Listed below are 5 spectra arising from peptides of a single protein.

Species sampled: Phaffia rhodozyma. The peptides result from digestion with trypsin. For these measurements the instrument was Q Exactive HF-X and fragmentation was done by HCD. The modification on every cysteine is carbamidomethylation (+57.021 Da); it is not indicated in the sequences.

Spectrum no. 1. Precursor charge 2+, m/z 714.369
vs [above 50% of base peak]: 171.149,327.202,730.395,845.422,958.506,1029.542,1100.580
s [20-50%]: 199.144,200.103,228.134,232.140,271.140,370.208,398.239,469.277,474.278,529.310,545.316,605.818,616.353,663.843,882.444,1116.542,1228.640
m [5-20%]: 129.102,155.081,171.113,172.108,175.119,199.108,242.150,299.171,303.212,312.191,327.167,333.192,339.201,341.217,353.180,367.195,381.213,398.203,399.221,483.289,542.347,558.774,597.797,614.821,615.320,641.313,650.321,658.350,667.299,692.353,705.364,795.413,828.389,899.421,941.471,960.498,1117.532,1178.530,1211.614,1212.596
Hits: {"TPLSFSHEPERK": "99%"}
Peak identities: 303.212 y2, 529.310 y4, 658.350 y5, 795.413 y6, 398.203 y6++, 882.444 y7, 1116.542 y9, 558.774 y9++, 615.320 y10++, 663.843 y11++, 199.108 b2, 312.191 b3, 399.221 b4, 899.421 b8, 641.313 b11++, 129.102 y1-H2O, 1211.614 y10-H2O, 1212.596 y10-NH3, 381.213 b4-H2O, 171.113 a2, 705.364 precursor-H2O++

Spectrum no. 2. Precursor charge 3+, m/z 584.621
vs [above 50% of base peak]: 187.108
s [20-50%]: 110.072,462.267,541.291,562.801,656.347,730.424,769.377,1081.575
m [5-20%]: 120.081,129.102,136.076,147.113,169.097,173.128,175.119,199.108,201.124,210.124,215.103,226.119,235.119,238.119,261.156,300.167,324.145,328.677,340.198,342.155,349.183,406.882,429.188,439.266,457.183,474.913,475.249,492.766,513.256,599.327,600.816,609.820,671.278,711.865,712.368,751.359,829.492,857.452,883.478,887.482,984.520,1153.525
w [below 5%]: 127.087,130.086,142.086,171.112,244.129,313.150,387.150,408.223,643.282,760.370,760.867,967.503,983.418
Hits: {"DVDGFHPTNIGHLSSR": "99%"}
Peak identities: 175.119 y1, 349.183 y3, 462.267 y4, 599.327 y5, 300.167 y5++, 656.347 y6, 328.677 y6++, 883.478 y8, 984.520 y9, 492.766 y9++, 1081.575 y10, 541.291 y10++, 609.820 y11++, 711.865 y13++, 474.913 y13+++, 769.377 y14++, 513.256 y14+++, 215.103 b2, 387.150 b4, 671.278 b6, 983.418 b9, 1153.525 b11, 967.503 y9-NH3, 600.816 y11-H2O++, 760.370 y14-H2O++, 760.867 y14-NH3++, 187.108 a2, 643.282 a6, 171.112 int. IG, 173.128 int. LS-CO, 199.108 int. PT, 201.124 int. LS, 235.119 int. HP, 313.150 int. PTN, 342.155 int. GFH, 457.183 int. DGFH, 110.072 imm(H), 120.081 imm(F), 475.249 y13+++ isotope, 712.368 y13++ isotope

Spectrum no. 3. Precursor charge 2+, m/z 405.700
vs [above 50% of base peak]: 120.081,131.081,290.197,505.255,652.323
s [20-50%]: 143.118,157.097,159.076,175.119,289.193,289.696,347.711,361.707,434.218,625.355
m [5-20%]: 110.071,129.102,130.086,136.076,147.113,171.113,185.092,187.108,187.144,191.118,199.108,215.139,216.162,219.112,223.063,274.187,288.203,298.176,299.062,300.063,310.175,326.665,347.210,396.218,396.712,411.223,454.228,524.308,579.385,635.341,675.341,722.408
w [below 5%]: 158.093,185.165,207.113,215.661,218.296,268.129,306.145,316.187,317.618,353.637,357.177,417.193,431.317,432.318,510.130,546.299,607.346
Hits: {"SAFACVR": "98%"}
Peak identities: 175.119 y1, 274.187 y2, 434.218 y3, 505.255 y4, 652.323 y5, 326.665 y5++, 159.076 b2, 306.145 b3, 158.093 y1-NH3, 417.193 y3-NH3, 131.081 a2, 120.081 imm(F)

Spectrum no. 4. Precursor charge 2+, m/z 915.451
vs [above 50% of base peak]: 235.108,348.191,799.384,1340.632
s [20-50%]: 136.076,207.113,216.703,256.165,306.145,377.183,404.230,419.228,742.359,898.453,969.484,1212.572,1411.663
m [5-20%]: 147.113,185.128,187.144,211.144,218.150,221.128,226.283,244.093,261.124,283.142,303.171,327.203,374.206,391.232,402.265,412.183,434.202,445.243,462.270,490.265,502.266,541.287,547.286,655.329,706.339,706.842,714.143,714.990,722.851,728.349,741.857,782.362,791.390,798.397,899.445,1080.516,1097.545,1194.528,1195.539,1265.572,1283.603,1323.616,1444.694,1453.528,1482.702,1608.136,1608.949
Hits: {"YALAAGADQAVGSNHWAK": "99%"}
Peak identities: 147.113 y1, 218.150 y2, 404.230 y3, 541.287 y4, 655.329 y5, 742.359 y6, 799.384 y7, 898.453 y8, 969.484 y9, 1097.545 y10, 1212.572 y11, 1283.603 y12, 1340.632 y13, 1411.663 y14, 706.339 y14++, 1482.702 y15, 741.857 y15++, 798.397 y16++, 235.108 b2, 348.191 b3, 419.228 b4, 490.265 b5, 547.286 b6, 782.362 y7-NH3, 1080.516 y10-NH3, 1195.539 y11-NH3, 1323.616 y13-NH3, 207.113 a2, 391.232 a4, 462.270 a5, 185.128 int. AL, 244.093 int. DQ, 256.165 int. ALA, 327.203 int. ALAA, 136.076 imm(Y), 706.842 y14++ isotope

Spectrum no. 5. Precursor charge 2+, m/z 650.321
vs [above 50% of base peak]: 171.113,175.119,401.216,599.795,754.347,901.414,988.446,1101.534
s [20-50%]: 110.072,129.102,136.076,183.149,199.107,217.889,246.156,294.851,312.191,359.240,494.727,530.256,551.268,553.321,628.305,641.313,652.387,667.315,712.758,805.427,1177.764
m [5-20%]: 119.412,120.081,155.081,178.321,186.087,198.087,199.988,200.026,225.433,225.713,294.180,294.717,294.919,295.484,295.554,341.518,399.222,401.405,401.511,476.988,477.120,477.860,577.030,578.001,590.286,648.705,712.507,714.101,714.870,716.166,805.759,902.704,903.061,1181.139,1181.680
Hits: {"TPLSFSHEPER": "99%"}
Peak identities: 175.119 y1, 401.216 y3, 530.256 y4, 667.315 y5, 754.347 y6, 901.414 y7, 988.446 y8, 494.727 y8++, 1101.534 y9, 551.268 y9++, 599.795 y10++, 199.107 b2, 312.191 b3, 399.222 b4, 294.180 b3-H2O, 171.113 a2, 641.313 precursor-H2O++, 110.072 imm(H), 120.081 imm(F)

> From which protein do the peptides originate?
C-1-tetrahydrofolate synthase, cytoplasmic (A0A0F7SN47).

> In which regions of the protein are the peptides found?
DVDGFHPTNIGHLSSR (142-157), SAFACVR (421-427), YALAAGADQAVGSNHWAK (798-815), TPLSFSHEPER (892-902), TPLSFSHEPERK (892-903).

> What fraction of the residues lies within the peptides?
Coverage: 53 of 986 residues, 5%.